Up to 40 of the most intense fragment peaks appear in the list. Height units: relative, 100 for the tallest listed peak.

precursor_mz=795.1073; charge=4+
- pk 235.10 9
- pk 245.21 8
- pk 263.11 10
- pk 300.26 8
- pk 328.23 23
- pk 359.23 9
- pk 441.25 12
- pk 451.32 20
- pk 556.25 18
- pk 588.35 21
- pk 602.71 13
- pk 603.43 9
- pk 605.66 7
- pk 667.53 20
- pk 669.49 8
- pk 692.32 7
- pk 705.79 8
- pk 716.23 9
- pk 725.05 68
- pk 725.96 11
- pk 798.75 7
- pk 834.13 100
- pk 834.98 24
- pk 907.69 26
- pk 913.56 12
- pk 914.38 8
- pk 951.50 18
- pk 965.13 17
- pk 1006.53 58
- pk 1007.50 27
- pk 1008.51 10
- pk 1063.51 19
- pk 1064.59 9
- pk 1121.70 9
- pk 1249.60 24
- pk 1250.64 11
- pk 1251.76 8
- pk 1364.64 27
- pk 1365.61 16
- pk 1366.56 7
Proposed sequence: [Acetyl]-ADVLDLHEAGGEDFAM[Oxidation]DEDGDESIHK[iTRAQ8plex]
Probability: 99%
PTMs: acetylation on the N-terminus, oxidation on M16 and an iTRAQ 8-plex tag on K26; Molecular formula: C126[13C]7H201N34[15N]O53S; Calculated mass: 3176.4035 Da; Explained intensity: 75%; Order not fixed by the main ion series: A1-V3, H7-A9, G11-E12, M16-D17, E18-I24
Fragment annotation:
- pk 235.10 9 ?
- pk 245.21 8 ?
- pk 263.11 10 ?
- pk 300.26 8 a(3)+
- pk 328.23 23 b(3)+
- pk 359.23 9 ?
- pk 441.25 12 b(4)+
- pk 451.32 20 y(1)+
- pk 556.25 18 b(5)+
- pk 588.35 21 y(2)+
- pk 602.71 13 ?
- pk 603.43 9 ?
- pk 605.66 7 y(13)+++
- pk 667.53 20 y(9)++
- pk 669.49 8 b(6)+
- pk 692.32 7 ?
- pk 705.79 8 y(16)+++
- pk 716.23 9 ?
- pk 725.05 68 y(10)++ or y(17)+++
- pk 725.96 11 ?
- pk 798.75 7 y(11)++
- pk 834.13 100 y(12)++
- pk 834.98 24 ?
- pk 907.69 26 y(13)++
- pk 913.56 12 ?
- pk 914.38 8 ?
- pk 951.50 18 ?
- pk 965.13 17 y(14)++
- pk 1006.53 58 b(9)+
- pk 1007.50 27 b(9)+ isotope
- pk 1008.51 10 ?
- pk 1063.51 19 b(10)+
- pk 1064.59 9 b(10)+ isotope
- pk 1121.70 9 ?
- pk 1249.60 24 b(12)+
- pk 1250.64 11 b(12)+ isotope
- pk 1251.76 8 ?
- pk 1364.64 27 b(13)+
- pk 1365.61 16 b(13)+ isotope
- pk 1366.56 7 ?

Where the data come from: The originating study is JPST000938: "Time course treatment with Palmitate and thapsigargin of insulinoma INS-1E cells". The sample was sourced from Rattus rattus. Experimental condition: material: INS-1E insulinoma cells; strain: INS-1E. Enzyme: trypsin. The peptide ions were fragmented by CID; the mass spectrometer was LTQ Orbitrap Velos. Fragment tolerance: 0.5 m/z.